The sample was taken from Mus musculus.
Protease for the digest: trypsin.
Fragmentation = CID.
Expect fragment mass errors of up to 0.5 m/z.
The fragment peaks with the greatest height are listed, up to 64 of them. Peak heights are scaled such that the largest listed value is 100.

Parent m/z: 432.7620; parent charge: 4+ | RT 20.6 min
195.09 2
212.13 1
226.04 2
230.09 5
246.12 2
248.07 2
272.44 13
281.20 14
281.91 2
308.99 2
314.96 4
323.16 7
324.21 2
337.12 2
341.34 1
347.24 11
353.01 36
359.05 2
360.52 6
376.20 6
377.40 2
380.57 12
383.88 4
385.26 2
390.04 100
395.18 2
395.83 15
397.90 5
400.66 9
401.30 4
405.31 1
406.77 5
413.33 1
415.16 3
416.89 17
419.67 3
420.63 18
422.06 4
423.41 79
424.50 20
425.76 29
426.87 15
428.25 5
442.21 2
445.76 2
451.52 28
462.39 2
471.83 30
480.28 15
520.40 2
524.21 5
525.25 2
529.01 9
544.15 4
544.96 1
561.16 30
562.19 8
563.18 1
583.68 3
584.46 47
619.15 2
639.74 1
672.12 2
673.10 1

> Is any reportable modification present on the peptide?
Yes, the peptide bears a TMT 6/10/11-plex tag on the N-terminus, a TMT 6/10/11-plex tag on K2 and a TMT 6/10/11-plex tag on K9.

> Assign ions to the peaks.
423.41 b_3²⁺; 584.46 b_6²⁺; 471.83 b_4²⁺; 561.16 y_3; 281.20 y_3²⁺; 562.19 y_3 isotope; 376.20 y_1; 442.21 y_6²⁺; 520.40 b_5²⁺

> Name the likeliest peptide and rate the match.
[+229.1629]-EK[+229.1629]EPPQQGK[+229.1629]
Confidence: 95%

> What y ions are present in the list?
y1, y3 and y6.

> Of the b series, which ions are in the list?
b3, b4, b5 and b6.

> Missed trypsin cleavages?
The sequence shows 1: after K2.